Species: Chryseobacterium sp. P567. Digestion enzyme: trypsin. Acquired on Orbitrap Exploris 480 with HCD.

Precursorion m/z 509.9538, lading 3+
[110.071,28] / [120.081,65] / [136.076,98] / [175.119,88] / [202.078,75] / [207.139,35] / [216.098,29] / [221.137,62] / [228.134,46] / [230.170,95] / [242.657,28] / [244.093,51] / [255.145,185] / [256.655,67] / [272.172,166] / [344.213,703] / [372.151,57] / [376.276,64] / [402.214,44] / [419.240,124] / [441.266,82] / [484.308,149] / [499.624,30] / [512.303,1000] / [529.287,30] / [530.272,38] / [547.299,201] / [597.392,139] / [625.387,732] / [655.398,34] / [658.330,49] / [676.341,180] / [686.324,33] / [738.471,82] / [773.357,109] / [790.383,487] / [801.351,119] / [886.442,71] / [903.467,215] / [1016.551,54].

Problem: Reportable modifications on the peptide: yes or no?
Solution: Yes. On the peptide: a TMT 6/10/11-plex tag on the N-terminus.

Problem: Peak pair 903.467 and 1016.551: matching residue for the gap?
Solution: Difference 113.084, in line with leucine or isoleucine (L/I) (residue mass 113.084).

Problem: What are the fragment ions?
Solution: 175.119: y1, 272.172: y2, 419.240: y3, 547.299: y4, 676.341: y5, 790.383: y6, 903.467: y7, 1016.551: y8, 344.213: b1, 441.266: b2, 512.303: b3, 625.387: b4, 738.471: b5, 255.145: y2-NH3, 402.214: y3-NH3, 529.287: y4-H2O, 530.272: y4-NH3, 658.330: y5-H2O, 773.357: y6-NH3, 886.442: y7-NH3, 484.308: a3, 597.392: a4, 216.098: NE-CO internal, 228.134: IN internal, 244.093: NE internal, 372.151: NEQ internal, 120.081: Imm-F, 230.170: tag ion

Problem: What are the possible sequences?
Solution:
1) [TMT6plex]-NPAIINEQFPR [0.99]

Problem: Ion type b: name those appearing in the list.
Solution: b1, b2, b3, b4 and b5.

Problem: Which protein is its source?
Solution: Luciferase-like monooxygenase (EG352_11315, A0AAD1DUZ0, Chryseobacterium indologenes), residues 125 to 135 (other genes whose proteins hold it: 2).

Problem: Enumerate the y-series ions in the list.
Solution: y1, y2, y3, y4, y5, y6, y7 and y8.

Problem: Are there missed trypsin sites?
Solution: No missed sites.